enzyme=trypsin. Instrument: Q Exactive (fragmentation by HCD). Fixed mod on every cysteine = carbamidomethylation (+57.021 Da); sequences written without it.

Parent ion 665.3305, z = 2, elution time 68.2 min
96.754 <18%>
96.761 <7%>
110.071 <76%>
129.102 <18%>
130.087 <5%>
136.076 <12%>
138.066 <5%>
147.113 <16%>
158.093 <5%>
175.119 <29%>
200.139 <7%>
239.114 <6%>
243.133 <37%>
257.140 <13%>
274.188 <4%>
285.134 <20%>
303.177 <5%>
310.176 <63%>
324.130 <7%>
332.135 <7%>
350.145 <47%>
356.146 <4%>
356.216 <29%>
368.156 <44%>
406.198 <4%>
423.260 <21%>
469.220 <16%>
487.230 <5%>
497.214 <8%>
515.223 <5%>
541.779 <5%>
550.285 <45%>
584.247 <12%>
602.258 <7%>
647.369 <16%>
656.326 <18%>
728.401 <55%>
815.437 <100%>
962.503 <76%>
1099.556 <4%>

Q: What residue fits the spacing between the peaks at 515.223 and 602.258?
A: The gap is 87.035, which matches serine (S), residue mass 87.032.

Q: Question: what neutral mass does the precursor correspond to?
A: The neutral mass is 1328.646 Da, from (m/z − 1.00728) × 2.

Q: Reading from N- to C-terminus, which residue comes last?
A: Arginine, symbol R.

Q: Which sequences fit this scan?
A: ETHFSPSQIQR - very strong, 99%

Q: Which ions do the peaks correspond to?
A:
ion	m/z
y7	815.437
H immonium	110.071
y8	962.503
y6	728.401
b3-H2O	350.145
y9 2+	550.285
b3	368.156
y1	175.119
HF internal	285.134
prec-H2O 2+	656.326
HFSP internal	469.220
HF-CO internal	257.140
b5-H2O	584.247
b4-H2O	497.214
b5	602.258
TH internal	239.114
b4	515.223
y2	303.177
a4	487.230
y9-NH3 2+	541.779
y1-NH3	158.093
y9	1099.556

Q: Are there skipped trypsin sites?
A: None.